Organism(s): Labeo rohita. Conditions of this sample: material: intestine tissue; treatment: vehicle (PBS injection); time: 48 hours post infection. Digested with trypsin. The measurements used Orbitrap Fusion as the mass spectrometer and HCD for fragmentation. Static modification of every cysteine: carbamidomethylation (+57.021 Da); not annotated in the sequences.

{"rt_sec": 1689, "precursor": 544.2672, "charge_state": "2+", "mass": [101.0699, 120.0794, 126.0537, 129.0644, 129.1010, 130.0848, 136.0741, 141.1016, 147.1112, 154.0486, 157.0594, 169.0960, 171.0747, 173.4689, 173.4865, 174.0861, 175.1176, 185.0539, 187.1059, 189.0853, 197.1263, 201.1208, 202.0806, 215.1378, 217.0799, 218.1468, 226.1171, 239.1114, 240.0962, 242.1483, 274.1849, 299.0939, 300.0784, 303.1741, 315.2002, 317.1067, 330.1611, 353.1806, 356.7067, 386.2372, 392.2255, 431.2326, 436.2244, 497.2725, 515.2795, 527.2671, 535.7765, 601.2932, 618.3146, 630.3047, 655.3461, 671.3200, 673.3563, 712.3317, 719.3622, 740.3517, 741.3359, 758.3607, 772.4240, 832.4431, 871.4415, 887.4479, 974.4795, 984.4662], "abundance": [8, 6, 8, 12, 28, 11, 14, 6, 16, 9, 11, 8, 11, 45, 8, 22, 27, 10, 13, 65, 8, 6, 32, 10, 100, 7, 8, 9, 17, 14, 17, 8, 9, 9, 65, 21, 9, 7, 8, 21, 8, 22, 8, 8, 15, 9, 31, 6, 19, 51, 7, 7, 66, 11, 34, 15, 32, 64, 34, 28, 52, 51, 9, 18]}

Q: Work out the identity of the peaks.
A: 101.0699 [imm. Q] | 129.1010 [y1-H2O] | 130.0848 [y1-NH3] | 141.1016 [internal AP-CO] | 147.1112 [y1] | 169.0960 [internal AP] | 189.0853 [a2] | 201.1208 [y2-NH3] | 217.0799 [b2] | 218.1468 [y2] | 242.1483 [internal IQ] | 315.2002 [y3] | 330.1611 [b3] | 386.2372 [y4] | 436.2244 [y8++] | 497.2725 [y5-H2O] | 515.2795 [y5] | 630.3047 [y6] | 740.3517 [y7-H2O] | 741.3359 [y7-NH3] | 758.3607 [y7] | 871.4415 [y8]

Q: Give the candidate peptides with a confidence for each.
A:
* SEIQDEAPAK, almost certain
Probably co-isolated: NSDVELQQR (2+), giving 175.1176 [y1] | 202.0806 [b2] | 303.1741 [y2] | 317.1067 [b3] | 431.2326 [y3] | 673.3563 [y5] | 772.4240 [y6] | 887.4479 [y7] | 974.4795 [y8]